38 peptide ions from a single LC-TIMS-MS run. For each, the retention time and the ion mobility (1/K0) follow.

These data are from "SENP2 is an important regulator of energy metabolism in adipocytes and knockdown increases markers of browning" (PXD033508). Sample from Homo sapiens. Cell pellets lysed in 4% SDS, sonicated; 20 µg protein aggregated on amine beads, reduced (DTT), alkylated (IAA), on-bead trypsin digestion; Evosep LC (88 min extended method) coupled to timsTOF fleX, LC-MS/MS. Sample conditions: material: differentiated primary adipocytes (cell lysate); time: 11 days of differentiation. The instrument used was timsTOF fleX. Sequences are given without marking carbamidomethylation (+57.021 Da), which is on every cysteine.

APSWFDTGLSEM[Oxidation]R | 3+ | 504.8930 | 44.7 min | 0.778
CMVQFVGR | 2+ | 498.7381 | 24.7 min | 0.815
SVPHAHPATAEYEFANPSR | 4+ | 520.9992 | 13.6 min | 0.854
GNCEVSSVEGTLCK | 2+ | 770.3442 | 21.9 min | 1.001
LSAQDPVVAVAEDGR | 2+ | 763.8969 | 30.7 min | 1.012
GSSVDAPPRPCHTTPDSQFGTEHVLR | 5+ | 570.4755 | 16.2 min | 0.881
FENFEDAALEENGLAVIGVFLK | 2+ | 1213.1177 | 80.6 min | 1.304
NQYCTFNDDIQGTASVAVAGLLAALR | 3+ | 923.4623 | 80.6 min | 1.139
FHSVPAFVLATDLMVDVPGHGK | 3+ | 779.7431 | 73.6 min | 0.897
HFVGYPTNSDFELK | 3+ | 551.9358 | 33.5 min | 0.848
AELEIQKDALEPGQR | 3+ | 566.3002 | 23.0 min | 0.814
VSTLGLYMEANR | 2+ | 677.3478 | 37.4 min | 0.941
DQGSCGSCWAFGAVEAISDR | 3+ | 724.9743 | 62.6 min | 0.934
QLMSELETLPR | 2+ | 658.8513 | 44.5 min | 0.936
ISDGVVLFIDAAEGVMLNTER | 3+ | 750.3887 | 80.8 min | 0.979
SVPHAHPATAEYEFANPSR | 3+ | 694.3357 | 13.6 min | 0.859
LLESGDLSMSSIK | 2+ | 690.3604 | 35.6 min | 0.961
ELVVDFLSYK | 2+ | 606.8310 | 60.3 min | 0.888
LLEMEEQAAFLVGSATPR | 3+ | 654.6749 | 65.9 min | 0.924
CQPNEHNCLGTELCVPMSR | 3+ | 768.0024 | 30.6 min | 0.881
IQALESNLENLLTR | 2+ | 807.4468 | 63.1 min | 1.059
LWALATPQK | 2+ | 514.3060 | 33.7 min | 0.830
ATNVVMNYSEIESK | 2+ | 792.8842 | 29.9 min | 1.001
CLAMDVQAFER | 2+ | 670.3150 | 42.8 min | 0.921
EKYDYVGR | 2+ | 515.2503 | 6.1 min | 0.821
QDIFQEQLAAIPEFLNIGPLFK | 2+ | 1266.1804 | 80.7 min | 1.293
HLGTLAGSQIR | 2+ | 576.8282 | 8.2 min | 0.891
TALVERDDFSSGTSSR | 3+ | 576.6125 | 11.9 min | 0.803
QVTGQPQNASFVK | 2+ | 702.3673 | 9.8 min | 0.946
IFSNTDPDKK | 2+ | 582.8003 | 5.2 min | 0.879
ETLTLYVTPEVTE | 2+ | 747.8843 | 52.6 min | 0.987
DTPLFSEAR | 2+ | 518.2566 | 24.4 min | 0.831
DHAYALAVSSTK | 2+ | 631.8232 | 10.0 min | 0.924
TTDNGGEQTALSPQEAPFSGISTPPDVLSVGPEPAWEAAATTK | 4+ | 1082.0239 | 69.5 min | 0.997
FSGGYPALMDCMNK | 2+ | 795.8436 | 42.2 min | 1.008
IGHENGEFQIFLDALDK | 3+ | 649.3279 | 70.7 min | 0.798
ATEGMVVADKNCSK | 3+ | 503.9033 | 5.4 min | 0.757
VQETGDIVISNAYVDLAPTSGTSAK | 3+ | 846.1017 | 49.0 min | 1.038